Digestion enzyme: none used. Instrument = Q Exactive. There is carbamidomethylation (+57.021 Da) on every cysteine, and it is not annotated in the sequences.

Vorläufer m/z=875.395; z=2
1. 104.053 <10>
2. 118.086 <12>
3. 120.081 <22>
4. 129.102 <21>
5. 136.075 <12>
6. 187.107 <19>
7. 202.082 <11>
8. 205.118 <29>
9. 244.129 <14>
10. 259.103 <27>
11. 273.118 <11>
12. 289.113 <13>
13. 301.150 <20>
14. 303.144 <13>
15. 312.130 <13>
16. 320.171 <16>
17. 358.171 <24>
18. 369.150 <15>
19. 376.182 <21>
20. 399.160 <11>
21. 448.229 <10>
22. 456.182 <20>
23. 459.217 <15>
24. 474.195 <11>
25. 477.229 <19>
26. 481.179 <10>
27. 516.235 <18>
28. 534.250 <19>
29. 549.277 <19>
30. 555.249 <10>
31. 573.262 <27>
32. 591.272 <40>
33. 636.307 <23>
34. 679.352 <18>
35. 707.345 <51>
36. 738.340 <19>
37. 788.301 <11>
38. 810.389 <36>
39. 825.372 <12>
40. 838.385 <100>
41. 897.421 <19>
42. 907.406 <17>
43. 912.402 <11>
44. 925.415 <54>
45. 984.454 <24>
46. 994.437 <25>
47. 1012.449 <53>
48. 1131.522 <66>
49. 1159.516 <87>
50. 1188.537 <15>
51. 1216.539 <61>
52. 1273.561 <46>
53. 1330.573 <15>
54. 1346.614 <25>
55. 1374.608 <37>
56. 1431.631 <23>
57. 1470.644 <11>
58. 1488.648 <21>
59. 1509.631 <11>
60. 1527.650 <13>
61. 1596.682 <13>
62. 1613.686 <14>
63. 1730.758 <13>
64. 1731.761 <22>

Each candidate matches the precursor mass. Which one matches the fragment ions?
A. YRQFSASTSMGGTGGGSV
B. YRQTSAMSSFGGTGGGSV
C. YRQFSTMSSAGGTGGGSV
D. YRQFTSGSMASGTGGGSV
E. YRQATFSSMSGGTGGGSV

Answer: B

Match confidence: secure, 99%
Annotated peaks:
y(1)+: 118.086
y(2)+: 205.118
y(5)+: 376.182
y(6)+: 477.229
y(7)+: 534.250
y(8)+: 591.272
y(9)+: 738.340
y(10)+: 825.372
y(11)+: 912.402
b(2)+: 320.171
b(3)+: 448.229
b(4)+: 549.277
b(5)+: 636.307
b(6)+: 707.345
b(7)+: 838.385
b(8)+: 925.415
b(9)+: 1012.449
b(10)+: 1159.516
b(11)+: 1216.539
b(12)+: 1273.561
b(13)+: 1374.608
b(14)+: 1431.631
b(15)+: 1488.648
y(2)-H2O+: 187.107
y(3)-H2O+: 244.129
y(4)-H2O+: 301.150
y(5)-H2O+: 358.171
y(6)-H2O+: 459.217
y(7)-H2O+: 516.235
y(8)-H2O+: 573.262
b(2)-NH3+: 303.144
b(8)-H2O+: 907.406
b(9)-H2O+: 994.437
b(15)-H2O+: 1470.644
b(16)-H2O+: 1527.650
a(6)+: 679.352
a(7)+: 810.389
a(8)+: 897.421
a(9)+: 984.454
a(10)+: 1131.522
a(11)+: 1188.537
a(13)+: 1346.614
internal GGS: 202.082
internal GGGS: 259.103
internal GGTG: 273.118
immonium M: 104.053
immonium F: 120.081
immonium Y: 136.075